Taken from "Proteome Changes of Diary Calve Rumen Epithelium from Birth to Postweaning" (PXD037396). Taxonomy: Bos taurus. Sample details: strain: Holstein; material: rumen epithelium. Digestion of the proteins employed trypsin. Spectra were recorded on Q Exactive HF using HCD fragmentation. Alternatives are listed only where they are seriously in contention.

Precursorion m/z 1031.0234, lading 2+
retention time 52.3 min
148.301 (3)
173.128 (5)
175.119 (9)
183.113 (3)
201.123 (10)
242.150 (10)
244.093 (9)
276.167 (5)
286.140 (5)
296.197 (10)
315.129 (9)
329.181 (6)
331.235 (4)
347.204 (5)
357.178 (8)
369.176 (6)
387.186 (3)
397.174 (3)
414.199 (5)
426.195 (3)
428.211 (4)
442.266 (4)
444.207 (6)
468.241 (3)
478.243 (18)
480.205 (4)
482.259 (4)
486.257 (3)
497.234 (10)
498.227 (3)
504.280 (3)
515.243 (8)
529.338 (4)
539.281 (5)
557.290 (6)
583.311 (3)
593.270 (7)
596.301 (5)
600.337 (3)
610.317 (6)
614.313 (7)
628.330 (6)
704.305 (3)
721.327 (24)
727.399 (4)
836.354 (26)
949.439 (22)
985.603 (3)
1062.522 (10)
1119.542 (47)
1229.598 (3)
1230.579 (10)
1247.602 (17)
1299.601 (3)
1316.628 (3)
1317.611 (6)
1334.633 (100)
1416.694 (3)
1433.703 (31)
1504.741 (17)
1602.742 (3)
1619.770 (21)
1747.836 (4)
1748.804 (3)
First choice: LSLQDAVSQGLIDQDMATR
Probability correct: 0.99
Lower-ranked matches: none
Chemical formula: C85H145N25O32S
Mass error: +5.5 ppm
Intensity explained: 85%
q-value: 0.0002
Order taken from the database: L1-S2
Peak annotations: a2 173.128, y1 175.119, b2-H2O 183.113, b2 201.123, int LQ 242.150, int QD 244.093, y2 276.167, int DAV 286.140, b3-H2O 296.197, int QDA 315.129, int SLQ 329.181, y3 347.204, int LQD 357.178, int QDAV 414.199, int LQDA 428.211, b4 442.266, int SLQD 444.207, y4 478.243, b5-H2O 539.281, b5 557.290, y5 593.270, a6 600.337, b6-H2O 610.317, b6 628.330, y6-NH3 704.305, y6 721.327, b7 727.399, y7 836.354, y8 949.439, y9 1062.522, y10 1119.542, y11-H2O 1229.598, y11-NH3 1230.579, y11 1247.602, y12-H2O 1316.628, y12-NH3 1317.611, y12 1334.633, y13 1433.703, y14 1504.741, y15-NH3 1602.742, y15 1619.770, y16 1747.836